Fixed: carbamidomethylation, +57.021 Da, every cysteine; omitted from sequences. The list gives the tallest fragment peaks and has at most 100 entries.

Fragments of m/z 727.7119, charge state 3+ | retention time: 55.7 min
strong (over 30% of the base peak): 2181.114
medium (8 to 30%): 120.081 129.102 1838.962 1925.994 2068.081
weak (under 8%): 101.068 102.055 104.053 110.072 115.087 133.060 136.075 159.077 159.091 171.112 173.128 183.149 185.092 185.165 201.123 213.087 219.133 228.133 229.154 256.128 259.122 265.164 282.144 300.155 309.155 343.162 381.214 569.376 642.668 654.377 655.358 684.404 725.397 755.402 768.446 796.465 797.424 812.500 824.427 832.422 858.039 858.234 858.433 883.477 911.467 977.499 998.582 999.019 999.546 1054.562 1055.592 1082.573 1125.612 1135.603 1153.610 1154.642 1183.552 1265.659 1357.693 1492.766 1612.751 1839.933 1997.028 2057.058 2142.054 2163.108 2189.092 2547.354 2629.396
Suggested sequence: (+42.01)-AAASPLRDCQAWKDARLPL (0.99)
Elemental formula: C95H153N29O28S
Mass error: -1.0 ppm
Backbone bonds with an ion: 10 of 18
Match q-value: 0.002
Peak assignments:
| m/z | ion |
|---|---|
| 229.154 | y_2 |
| 569.376 | y_5 |
| 684.404 | y_6 |
| 812.500 | y_7 |
| 998.582 | y_8 |
| 1357.693 | y_11 |
| 1838.962 | y_15 |
| 1925.994 | y_16 |
| 642.668 | y_16+++ |
| 1997.028 | y_17 |
| 999.019 | y_17++ |
| 2068.081 | y_18 |
| 185.092 | b_2 |
| 256.128 | b_3 |
| 343.162 | b_4 |
| 824.427 | b_8 |
| 1183.552 | b_11 |
| 1612.751 | b_14 |
| 911.467 | y_15-NH3++ |
| 228.133 | a_3 |
| 2181.114 | p |
| 159.091 | imm W |

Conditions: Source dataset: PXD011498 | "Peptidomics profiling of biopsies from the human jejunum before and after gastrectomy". Organism(s): Homo sapiens. The sample: material: jejunum biopsy tissue; extract: peptides, guanidine HCl homogenate, acetonitrile precipitation, HLB solid phase extraction, reduced and alkylated. Sample preparation did not include digestion with a protease. Run on Q Exactive.